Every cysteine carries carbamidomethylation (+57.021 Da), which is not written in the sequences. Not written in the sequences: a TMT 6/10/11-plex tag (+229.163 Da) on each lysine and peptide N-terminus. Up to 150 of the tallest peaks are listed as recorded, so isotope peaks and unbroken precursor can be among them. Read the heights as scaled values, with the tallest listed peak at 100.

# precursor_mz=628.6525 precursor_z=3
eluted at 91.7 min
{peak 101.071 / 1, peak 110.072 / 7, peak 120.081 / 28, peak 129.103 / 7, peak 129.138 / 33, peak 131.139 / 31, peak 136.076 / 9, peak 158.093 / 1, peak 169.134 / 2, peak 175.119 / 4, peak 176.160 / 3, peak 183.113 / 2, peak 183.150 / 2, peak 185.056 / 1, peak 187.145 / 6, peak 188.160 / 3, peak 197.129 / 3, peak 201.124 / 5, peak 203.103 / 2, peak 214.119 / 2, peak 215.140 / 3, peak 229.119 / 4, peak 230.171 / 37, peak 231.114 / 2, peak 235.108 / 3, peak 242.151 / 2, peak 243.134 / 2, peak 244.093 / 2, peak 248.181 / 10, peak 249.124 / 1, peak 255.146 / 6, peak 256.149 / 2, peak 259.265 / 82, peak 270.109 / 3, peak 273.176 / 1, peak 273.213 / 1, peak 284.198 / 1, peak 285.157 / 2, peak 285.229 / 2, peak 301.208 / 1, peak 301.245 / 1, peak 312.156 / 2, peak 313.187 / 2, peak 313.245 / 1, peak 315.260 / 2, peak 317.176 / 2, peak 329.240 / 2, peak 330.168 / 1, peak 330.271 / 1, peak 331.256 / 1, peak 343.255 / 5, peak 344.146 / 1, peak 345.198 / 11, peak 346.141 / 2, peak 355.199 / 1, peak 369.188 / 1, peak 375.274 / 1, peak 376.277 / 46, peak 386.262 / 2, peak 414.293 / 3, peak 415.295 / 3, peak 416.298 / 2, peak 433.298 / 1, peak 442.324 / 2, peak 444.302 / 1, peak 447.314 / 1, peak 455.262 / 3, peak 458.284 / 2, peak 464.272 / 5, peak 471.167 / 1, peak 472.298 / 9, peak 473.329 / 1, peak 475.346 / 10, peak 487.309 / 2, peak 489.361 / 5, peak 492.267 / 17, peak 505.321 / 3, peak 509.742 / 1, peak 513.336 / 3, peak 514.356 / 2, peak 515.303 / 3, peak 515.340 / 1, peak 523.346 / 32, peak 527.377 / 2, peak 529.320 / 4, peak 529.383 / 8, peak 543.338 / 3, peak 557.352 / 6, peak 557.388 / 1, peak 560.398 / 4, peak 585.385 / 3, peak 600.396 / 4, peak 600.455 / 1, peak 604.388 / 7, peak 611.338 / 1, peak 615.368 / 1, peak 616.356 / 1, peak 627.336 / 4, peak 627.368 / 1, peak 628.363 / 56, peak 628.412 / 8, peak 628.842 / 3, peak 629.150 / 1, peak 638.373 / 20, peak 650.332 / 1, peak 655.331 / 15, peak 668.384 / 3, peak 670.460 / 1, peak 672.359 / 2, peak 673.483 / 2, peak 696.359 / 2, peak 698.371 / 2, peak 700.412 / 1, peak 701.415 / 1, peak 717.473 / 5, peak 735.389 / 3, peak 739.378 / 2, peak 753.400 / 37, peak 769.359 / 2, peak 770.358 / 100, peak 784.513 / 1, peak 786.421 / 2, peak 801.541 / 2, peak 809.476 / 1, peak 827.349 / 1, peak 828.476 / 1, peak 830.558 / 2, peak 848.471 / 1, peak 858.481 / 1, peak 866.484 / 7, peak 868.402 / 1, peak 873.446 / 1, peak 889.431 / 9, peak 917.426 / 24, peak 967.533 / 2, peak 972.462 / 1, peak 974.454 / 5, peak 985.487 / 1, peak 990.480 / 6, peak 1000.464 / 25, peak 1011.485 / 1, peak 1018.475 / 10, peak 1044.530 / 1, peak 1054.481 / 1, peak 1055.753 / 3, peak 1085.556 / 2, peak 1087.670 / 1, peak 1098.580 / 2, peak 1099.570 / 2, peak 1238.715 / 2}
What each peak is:
376.28 → y1 +K
523.35 → y2 +F
638.37 → y3 +D
753.40 → y4 +D
866.48 → y5 +I
967.53 → y6 +T
345.20 → b1 +D
492.27 → b2 +F
655.33 → b3 +Y
770.36 → b4 +D
917.43 → b5 +F
1018.48 → b6 +T
735.39 → y4-H2O
848.47 → y5-H2O
1000.46 → b6-H2O
464.27 → a2
889.43 → a5
990.48 → a6
187.15 → int. TI-CO
197.13 → int. TI-H2O
201.12 → int. ID-CO
215.14 → int. TI
229.12 → int. ID
231.11 → int. FT-H2O
249.12 → int. FT
312.16 → int. TID-H2O
330.17 → int. TID
344.15 → int. IDD
120.08 → F immonium
136.08 → Y immonium
230.17 → tag ion
129.14 → reporter ion
131.14 → reporter ion
Plausible peptides:
* DFYDFTIDDFK	99%
Molecular formula: C84[13C]8H128N14[15N]2O26; Monoisotopic mass: 1882.9395 Da; Precursor mass error: -2.0 ppm; Share of listed intensity explained: 56%; Bonds covered: 10 of 10; Protein match: Thymidylate synthase 1 (thyA1, P0CI79); Position in protein: 253-263; Species: Bacillus subtilis; Residues whose order the peaks leave open: none

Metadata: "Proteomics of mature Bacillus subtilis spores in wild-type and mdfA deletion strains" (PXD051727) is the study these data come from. The sample derives from Bacillus subtilis PY79. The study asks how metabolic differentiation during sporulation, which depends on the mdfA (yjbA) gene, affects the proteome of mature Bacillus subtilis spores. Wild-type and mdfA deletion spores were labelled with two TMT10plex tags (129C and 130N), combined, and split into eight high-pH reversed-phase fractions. Sample details: strain: PY79; material: mature spores; extract: high pH reversed-phase peptide fraction; fraction: 4. Proteins were cut into peptides with trypsin. The instrument was Orbitrap Fusion.